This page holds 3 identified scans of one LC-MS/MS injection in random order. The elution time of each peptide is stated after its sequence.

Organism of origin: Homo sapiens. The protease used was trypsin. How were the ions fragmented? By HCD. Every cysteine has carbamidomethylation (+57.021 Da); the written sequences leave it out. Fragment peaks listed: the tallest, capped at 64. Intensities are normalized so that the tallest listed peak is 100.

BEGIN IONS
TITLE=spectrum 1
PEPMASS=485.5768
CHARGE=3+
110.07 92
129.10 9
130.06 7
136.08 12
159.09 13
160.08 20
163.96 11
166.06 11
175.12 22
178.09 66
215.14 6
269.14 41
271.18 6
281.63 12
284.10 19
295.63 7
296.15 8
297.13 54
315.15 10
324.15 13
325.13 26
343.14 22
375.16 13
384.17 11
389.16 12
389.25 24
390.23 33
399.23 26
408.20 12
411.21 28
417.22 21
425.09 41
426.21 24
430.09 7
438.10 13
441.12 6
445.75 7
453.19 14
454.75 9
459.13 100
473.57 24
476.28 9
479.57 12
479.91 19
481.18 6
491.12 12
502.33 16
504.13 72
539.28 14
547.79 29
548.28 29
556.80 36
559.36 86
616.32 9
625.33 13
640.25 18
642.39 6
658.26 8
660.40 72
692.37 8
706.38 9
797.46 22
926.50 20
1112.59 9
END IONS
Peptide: [+42.0106]-YHWEHTGLTLR
P(correct): 99%
Fragment annotation:
* 175.12 = y1
* 389.25 = y3
* 502.33 = y4
* 559.36 = y5
* 660.40 = y6
* 797.46 = y7
* 399.23 = y7^2+
* 926.50 = y8
* 1112.59 = y9
* 556.80 = y9^2+
* 625.33 = y10^2+
* 417.22 = y10^3+
* 343.14 = b2
* 658.26 = b4
* 271.18 = y2-NH3
* 642.39 = y6-H2O
* 390.23 = y7-H2O^2+
* 454.75 = y8-H2O^2+
* 547.79 = y9-H2O^2+
* 548.28 = y9-NH3^2+
* 616.32 = y10-H2O^2+
* 325.13 = b2-H2O
* 640.25 = b4-H2O
* 389.16 = b5-H2O^2+
* 178.09 = a1
* 315.15 = a2
* 479.57 = prec-H2O^3+
* 479.91 = prec-NH3^3+
* 215.14 = LT internal
* 296.15 = HW-CO internal
* 324.15 = HW internal
* 453.19 = HWE internal
* 110.07 = Imm-H
* 136.08 = Imm-Y
* 159.09 = Imm-W
Retention time: 44.0 min

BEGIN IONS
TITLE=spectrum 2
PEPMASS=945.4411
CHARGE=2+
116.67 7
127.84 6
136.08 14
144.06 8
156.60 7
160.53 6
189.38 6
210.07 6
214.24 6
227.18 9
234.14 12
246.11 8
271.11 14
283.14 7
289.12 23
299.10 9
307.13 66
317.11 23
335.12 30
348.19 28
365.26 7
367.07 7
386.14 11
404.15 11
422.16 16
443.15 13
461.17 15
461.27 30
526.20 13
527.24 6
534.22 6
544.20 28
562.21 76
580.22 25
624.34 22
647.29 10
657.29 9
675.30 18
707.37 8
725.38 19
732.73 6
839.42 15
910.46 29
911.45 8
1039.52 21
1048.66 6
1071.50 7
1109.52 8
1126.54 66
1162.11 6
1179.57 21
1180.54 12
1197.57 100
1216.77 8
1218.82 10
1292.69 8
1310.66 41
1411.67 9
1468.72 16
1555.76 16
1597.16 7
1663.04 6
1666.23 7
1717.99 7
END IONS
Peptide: [+42.0106]-EYSGTIASEANTYLNSK
P(correct): 99%
Fragment annotation:
* 234.14 = y2
* 348.19 = y3
* 461.27 = y4
* 624.34 = y5
* 725.38 = y6
* 839.42 = y7
* 910.46 = y8
* 1039.52 = y9
* 1126.54 = y10
* 1197.57 = y11
* 1310.66 = y12
* 1468.72 = y14
* 1555.76 = y15
* 335.12 = b2
* 422.16 = b3
* 580.22 = b5
* 707.37 = y6-H2O
* 1109.52 = y10-NH3
* 1179.57 = y11-H2O
* 1180.54 = y11-NH3
* 317.11 = b2-H2O
* 404.15 = b3-H2O
* 461.17 = b4-H2O
* 562.21 = b5-H2O
* 675.30 = b6-H2O
* 144.06 = a1
* 307.13 = a2
* 246.11 = SGT internal
* 136.08 = Imm-Y
Retention time: 50.2 min

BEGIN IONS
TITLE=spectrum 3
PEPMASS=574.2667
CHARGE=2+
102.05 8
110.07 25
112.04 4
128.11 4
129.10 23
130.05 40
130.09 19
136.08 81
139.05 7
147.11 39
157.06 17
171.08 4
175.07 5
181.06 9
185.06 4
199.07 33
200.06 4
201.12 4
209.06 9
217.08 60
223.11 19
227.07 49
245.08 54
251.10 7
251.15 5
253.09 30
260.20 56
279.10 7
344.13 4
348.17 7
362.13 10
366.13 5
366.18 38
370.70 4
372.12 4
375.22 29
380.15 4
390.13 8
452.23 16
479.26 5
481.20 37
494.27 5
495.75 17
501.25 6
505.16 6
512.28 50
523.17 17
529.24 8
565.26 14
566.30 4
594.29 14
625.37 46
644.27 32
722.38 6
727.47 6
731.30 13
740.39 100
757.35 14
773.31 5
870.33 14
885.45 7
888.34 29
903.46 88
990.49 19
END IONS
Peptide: [+42.0106]-DSYDLHDLK
P(correct): 99%
Fragment annotation:
* 147.11 = y1
* 260.20 = y2
* 375.22 = y3
* 512.28 = y4
* 625.37 = y5
* 740.39 = y6
* 370.70 = y6^2+
* 903.46 = y7
* 452.23 = y7^2+
* 990.49 = y8
* 495.75 = y8^2+
* 245.08 = b2
* 523.17 = b4
* 773.31 = b6
* 888.34 = b7
* 129.10 = y1-H2O
* 130.09 = y1-NH3
* 494.27 = y4-H2O
* 722.38 = y6-H2O
* 885.45 = y7-H2O
* 227.07 = b2-H2O
* 390.13 = b3-H2O
* 505.16 = b4-H2O
* 870.33 = b7-H2O
* 130.05 = a1
* 217.08 = a2
* 380.15 = a3
* 565.26 = prec-H2O^2+
* 223.11 = SY-CO internal
* 251.10 = SY internal
* 251.15 = LH internal
* 253.09 = HD internal
* 279.10 = YD internal
* 366.13 = SYD internal
* 366.18 = DLH internal
* 479.26 = LHDL internal
* 481.20 = DLHD internal
* 529.24 = YDLH internal
* 110.07 = Imm-H
* 136.08 = Imm-Y
Retention time: 37.0 min